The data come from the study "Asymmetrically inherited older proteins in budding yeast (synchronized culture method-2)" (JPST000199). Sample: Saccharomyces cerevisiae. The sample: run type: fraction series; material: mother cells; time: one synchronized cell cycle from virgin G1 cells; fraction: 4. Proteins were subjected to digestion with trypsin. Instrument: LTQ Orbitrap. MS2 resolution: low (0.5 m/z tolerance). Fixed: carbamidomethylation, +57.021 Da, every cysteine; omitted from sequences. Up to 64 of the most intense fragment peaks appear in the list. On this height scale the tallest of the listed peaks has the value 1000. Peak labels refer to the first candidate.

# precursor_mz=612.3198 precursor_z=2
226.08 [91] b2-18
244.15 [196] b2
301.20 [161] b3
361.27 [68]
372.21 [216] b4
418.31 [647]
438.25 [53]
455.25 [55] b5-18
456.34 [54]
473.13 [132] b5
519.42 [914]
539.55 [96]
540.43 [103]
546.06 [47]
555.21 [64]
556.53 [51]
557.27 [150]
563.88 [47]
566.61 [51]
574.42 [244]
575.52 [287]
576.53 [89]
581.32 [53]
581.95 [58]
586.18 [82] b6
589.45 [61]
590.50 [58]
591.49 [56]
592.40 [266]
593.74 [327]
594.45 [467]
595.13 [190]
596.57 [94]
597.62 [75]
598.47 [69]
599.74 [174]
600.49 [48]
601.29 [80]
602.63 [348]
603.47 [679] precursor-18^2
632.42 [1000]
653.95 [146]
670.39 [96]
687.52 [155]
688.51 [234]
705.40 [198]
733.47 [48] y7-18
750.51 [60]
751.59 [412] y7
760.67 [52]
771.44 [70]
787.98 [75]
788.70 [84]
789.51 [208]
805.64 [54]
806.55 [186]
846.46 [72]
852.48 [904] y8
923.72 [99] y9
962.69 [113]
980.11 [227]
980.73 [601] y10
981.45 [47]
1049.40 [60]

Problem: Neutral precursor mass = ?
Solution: It is 1222.625 Da, since (m/z − 1.00728) × 2 gives that value.

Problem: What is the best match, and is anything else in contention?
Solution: NEGATLITGGER[Label:13C(6)]
Probability: 0.98

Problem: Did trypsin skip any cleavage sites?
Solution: No, none.

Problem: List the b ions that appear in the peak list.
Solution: b2, b3, b4, b5 and b6.

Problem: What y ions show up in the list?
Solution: y7, y8, y9 and y10.